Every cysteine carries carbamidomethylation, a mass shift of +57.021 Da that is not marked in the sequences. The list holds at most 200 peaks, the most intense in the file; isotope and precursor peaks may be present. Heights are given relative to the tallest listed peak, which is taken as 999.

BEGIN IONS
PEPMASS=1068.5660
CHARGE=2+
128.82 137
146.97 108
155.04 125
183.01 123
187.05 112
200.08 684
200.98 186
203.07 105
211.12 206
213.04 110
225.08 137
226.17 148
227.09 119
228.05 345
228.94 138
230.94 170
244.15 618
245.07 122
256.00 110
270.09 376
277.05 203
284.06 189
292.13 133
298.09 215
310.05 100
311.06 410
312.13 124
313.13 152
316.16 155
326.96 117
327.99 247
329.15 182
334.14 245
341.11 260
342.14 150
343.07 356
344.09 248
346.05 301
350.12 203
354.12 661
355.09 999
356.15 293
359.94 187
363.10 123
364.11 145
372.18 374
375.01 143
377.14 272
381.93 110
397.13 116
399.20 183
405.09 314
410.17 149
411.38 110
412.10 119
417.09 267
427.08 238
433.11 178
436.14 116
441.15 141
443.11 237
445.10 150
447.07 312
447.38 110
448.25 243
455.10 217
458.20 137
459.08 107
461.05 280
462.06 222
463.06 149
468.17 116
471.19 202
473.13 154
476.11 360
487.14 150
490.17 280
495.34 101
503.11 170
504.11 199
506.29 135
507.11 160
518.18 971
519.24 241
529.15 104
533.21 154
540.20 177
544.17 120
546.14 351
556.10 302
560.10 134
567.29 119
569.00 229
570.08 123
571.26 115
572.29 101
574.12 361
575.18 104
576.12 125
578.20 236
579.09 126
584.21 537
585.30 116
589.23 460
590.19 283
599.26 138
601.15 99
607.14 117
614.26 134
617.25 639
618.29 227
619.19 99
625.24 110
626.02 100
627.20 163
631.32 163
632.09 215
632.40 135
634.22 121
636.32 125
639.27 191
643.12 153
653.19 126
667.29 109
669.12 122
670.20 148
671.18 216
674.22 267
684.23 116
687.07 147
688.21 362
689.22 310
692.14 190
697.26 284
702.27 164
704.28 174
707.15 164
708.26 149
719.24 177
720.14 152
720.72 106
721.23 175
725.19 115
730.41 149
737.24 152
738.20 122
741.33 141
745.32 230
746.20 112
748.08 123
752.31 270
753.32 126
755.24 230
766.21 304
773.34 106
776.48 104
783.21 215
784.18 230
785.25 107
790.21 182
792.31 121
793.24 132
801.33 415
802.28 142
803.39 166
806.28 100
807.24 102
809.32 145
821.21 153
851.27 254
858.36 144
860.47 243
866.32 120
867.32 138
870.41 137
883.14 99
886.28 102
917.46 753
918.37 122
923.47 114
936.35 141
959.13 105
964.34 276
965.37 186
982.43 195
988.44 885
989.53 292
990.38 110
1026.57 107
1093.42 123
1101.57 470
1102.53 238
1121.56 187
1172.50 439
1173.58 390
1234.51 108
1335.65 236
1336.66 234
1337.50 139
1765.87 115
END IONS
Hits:
1. NLTEDDLYAIAGYILVQPK (0.99)
Mods: none; Chemical formula: C98H154N22O31; Monoisotopic mass: 2135.1150 Da; Source protein: Photosystem II extrinsic protein V (psbV, Q111E9); Protein positions: 130-148; Taxon: Trichodesmium erythraeum; Measured neutral mass: 2135.117 Da
Assignments:
355.09: y3-NH3+
988.44: y9+
917.46: y8+
200.08: a2+
354.12: y3-H2O+
244.15: y2+
584.21: y5+
1101.57: y10+
1172.50: y11+
801.33: b7+
311.06: b3-H2O+
1173.58: y11+ 13C
372.18: y3+
688.21: b6+
228.05: b2+
556.10: b5-NH3+
356.15: y3-NH3+ 13C
989.53: y9+ 13C
964.34: b8+
860.47: y7+
1102.53: y10+ 13C
1335.65: y12+
1336.66: y12+ 13C
784.18: b7-NH3+
671.18: b6-NH3+
783.21: b7-H2O+
211.12: b2-NH3+
471.19: y4+
965.37: b8+ 13C
329.15: b3+
670.20: b6-H2O+
802.28: b7+ 13C
936.35: a8+
441.15: b4-NH3+
458.20: b4+
918.37: y8+ 13C
567.29: y5-NH3+
585.30: y5+ 13C
146.97: y1+
785.25: b7-NH3+ 13C

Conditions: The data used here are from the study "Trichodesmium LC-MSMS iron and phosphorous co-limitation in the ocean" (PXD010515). The sample was taken from Trichodesmium erythraeum IMS101. Experimental condition: strain: IMS101. Proteins were digested with trypsin. Spectra were acquired on Orbitrap Fusion. Fragment m/z values are accurate only to about 0.5.